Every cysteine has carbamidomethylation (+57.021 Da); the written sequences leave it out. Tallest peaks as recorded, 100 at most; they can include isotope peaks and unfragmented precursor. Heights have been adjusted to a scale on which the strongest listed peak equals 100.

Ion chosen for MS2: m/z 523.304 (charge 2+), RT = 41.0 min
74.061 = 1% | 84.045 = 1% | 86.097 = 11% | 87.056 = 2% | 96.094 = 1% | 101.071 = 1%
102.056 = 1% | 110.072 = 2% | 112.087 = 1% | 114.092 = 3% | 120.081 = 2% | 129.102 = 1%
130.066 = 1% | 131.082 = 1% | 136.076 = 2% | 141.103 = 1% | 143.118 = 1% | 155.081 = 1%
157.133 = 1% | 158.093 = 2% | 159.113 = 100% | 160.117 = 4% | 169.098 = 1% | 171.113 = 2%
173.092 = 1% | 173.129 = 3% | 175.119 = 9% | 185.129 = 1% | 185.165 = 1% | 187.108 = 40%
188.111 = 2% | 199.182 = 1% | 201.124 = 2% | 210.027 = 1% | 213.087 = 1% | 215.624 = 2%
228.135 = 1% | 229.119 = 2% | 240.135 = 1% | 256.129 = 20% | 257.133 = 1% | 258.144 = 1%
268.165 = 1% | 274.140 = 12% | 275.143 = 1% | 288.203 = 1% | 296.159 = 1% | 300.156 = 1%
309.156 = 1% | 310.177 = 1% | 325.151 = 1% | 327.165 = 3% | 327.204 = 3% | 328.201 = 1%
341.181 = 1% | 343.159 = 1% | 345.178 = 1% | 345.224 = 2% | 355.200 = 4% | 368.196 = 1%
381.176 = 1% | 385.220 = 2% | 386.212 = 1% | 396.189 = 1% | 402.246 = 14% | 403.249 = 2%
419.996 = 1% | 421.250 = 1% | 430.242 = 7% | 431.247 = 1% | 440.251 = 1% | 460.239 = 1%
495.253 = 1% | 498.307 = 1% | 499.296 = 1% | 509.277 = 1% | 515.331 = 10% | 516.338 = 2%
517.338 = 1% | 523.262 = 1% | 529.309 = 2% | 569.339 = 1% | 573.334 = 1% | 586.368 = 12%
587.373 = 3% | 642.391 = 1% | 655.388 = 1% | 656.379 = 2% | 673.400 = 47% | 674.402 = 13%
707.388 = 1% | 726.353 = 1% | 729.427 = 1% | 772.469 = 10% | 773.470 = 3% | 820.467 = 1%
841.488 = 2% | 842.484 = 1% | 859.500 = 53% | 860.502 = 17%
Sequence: SVSVSALGGLR
Chance of being right: 99%
Modifications: none
Chemical formula: C44H80N14O15
Calculated mass: 1044.5928 Da
Cleavages seen: 9 of 10
Protein's organism: Frankia alni
Measured neutral mass: 1044.593 Da
Peak annotations: 86.097 is Imm-L/I, 112.087 is Imm-R-NH3, 143.118 is internal LG-CO, 157.133 is internal AL-CO, 158.093 is y1-NH3, 159.113 is a2, 160.117 is a2 iso1, 169.098 is b2-H2O, 171.113 is internal LG, 175.119 is y1, 185.129 is internal AL, 187.108 is b2, 188.111 is b2 iso1, 228.135 is internal LGG, 240.135 is internal VSA-H2O, 256.129 is b3-H2O, 257.133 is b3-H2O iso1, 258.144 is internal VSA, 274.140 is b3, 275.143 is b3 iso1, 288.203 is y2, 328.201 is y3-NH3, 345.178 is internal SVSA, 345.224 is y3, 355.200 is b4-H2O, 385.220 is y4-NH3, 402.246 is y4, 403.249 is y4 iso1, 421.250 is y9-H2O(2+), 460.239 is b5, 498.307 is y5-NH3, 515.331 is y5, 516.338 is y5 iso1, 517.338 is y5 iso2, 569.339 is y6-NH3, 586.368 is y6, 587.373 is y6 iso1, 655.388 is y7-H2O, 656.379 is y7-NH3, 673.400 is y7, 674.402 is y7 iso1, 772.469 is y8, 773.470 is y8 iso1, 841.488 is y9-H2O, 842.484 is y9-H2O iso1, 859.500 is y9, 860.502 is y9 iso1

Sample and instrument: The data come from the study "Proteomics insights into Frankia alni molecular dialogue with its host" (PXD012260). The sample was prepared from Frankia alni ACN14a. Conditions of this sample: strain: ACN14a. Enzyme used for proteolysis: trypsin. The data come from Q Exactive.